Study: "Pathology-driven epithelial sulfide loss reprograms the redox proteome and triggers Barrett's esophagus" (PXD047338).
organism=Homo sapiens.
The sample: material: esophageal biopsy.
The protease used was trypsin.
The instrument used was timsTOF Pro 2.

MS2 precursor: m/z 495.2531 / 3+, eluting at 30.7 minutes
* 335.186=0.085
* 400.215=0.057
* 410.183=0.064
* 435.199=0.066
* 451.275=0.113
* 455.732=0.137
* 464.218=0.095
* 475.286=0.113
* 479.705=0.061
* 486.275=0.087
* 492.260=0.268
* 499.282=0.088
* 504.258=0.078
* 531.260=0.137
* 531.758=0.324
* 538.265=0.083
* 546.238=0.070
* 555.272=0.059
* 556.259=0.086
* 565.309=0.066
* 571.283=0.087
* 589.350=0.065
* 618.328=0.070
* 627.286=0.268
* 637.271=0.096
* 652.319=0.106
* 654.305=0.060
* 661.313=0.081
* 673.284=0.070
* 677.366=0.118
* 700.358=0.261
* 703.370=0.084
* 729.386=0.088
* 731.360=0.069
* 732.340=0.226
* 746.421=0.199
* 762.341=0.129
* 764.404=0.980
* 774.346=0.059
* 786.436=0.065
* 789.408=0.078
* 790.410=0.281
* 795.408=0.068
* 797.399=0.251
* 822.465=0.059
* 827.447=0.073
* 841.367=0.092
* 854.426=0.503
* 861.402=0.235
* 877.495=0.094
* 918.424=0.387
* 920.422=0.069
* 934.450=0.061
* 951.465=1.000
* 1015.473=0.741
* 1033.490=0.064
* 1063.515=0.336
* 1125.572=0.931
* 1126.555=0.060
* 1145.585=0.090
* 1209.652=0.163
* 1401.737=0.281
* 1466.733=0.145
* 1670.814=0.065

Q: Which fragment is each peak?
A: b4-H2O at 451.275, b10++ at 538.265, y4 at 556.259, y5 at 627.286, b7-NH3 at 703.370, y7-CH4SO at 797.399, y8-CH4SO at 854.426, y7 at 861.402, y8 at 918.424, y9 at 1015.473

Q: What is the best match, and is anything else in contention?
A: QLVQPGPHAM(+15.99)YAR
Match confidence: firm
Could also be: none in contention

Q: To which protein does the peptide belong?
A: Serine protease 27 (PRSS27, Q9BQR3), residues 94 to 106.